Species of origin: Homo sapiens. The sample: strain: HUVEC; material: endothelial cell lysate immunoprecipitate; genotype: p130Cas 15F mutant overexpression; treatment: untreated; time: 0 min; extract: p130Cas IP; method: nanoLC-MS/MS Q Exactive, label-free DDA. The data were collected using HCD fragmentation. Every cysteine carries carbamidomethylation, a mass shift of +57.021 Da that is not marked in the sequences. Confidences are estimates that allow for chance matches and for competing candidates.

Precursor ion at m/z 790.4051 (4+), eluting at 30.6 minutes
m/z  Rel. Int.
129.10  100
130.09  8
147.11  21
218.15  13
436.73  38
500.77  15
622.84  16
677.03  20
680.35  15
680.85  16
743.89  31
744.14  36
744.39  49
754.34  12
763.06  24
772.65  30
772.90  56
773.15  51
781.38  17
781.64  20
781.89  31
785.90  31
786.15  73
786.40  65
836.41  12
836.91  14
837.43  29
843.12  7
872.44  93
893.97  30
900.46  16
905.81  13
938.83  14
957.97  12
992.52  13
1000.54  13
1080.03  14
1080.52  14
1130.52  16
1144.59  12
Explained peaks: [(129.10, "y1-H2O"), (130.09, "y1-NH3"), (147.11, "y1"), (785.90, "precursor-H2O^4"), (786.15, "precursor-NH3^4"), (786.40, "precursor-NH3^4 isotope")]
Suggested sequence: QECPRSLEEDLETLKSLEKENKELLK - 0.60 or anything else - 0.40
Precursor neutral mass: 3157.591 Da